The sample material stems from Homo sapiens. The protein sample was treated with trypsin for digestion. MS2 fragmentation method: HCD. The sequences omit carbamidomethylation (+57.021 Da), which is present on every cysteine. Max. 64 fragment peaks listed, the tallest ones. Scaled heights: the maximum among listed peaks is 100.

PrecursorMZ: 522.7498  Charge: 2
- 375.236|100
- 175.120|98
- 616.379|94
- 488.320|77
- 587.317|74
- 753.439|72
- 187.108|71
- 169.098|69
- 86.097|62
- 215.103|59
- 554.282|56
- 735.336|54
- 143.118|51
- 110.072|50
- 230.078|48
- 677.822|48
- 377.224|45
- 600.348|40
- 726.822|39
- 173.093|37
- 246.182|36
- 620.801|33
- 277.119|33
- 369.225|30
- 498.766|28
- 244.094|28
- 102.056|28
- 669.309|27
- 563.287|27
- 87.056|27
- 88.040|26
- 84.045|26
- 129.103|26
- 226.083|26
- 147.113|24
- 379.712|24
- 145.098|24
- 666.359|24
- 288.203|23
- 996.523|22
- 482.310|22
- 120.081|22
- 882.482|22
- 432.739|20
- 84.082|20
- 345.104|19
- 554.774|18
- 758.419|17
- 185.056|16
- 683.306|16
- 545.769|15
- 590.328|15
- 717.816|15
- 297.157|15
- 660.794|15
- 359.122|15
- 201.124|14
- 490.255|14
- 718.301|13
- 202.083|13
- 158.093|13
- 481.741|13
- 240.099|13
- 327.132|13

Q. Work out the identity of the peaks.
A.
immonium E-H2O 84.045
immonium L/I 86.097
immonium N 87.056
immonium D 88.040
a1 102.056
y1-NH3 158.093
y1 175.120
b2-H2O 226.083
b2 244.094
y2 288.203
y3 375.236
y5 587.317

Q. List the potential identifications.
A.
1. ENVDPDSLR (almost certain)

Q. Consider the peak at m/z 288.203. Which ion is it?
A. The peak at m/z 288.203 is y2: the last 2 residues (LR), charge 1+.